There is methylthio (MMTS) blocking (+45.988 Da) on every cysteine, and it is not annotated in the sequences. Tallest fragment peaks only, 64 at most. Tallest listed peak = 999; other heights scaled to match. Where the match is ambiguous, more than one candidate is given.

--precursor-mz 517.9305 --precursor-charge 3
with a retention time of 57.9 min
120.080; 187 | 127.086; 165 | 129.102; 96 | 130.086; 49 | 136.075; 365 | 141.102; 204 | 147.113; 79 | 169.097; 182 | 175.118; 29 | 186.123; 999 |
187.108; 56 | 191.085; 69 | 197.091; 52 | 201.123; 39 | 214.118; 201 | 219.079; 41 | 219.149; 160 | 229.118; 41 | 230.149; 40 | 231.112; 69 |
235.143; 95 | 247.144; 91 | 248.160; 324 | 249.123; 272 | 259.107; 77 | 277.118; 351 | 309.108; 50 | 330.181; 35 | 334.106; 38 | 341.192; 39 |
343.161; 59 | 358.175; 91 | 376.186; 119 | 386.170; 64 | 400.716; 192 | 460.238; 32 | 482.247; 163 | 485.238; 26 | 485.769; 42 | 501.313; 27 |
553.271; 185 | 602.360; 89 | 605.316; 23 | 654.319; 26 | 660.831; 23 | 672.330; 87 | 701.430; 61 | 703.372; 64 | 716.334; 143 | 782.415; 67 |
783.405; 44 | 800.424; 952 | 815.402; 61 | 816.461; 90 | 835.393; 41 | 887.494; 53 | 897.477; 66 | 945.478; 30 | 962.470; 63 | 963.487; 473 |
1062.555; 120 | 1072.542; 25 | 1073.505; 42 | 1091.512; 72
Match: NVEFVYPSRPDTK - 99%
Formula: C70H106N18O22 | Precursor mass error: -2.1 ppm | Bond coverage: 9 of 12 | Neutral mass: 1550.770 Da
Fragment assignments:
- immonium F, 120.08
- y1-H2O, 129.10
- y1-NH3, 130.09
- immonium Y, 136.08
- y1, 147.11
- a2, 186.12
- b2-NH3, 197.09
- int(VE-CO), 201.12
- b2, 214.12
- int(FV-CO), 219.15
- int(VE), 229.12
- y2-H2O, 230.15
- int(FV), 247.14
- y2, 248.16
- int(EF-CO), 249.12
- int(EF-H2O), 259.11
- int(EF), 277.12
- int(PSR), 341.19
- b3, 343.16
- int(VEF-H2O), 358.18
- int(VEF), 376.19
- y7²⁺, 400.72
- y4, 460.24
- y8²⁺, 482.25
- int(PSRPD), 553.27
- y10²⁺, 605.32
- int(PSRPDT), 654.32
- y11-H2O²⁺, 660.83
- y6, 703.37
- y7-H2O, 782.42
- y7-NH3, 783.41
- y7, 800.42
- y8-H2O, 945.48
- y8, 963.49
- y9, 1062.56

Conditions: This one is from Marchantia polymorpha. The protease here was trypsin. The spectra come from Orbitrap Exploris 480, and fragmentation was by HCD.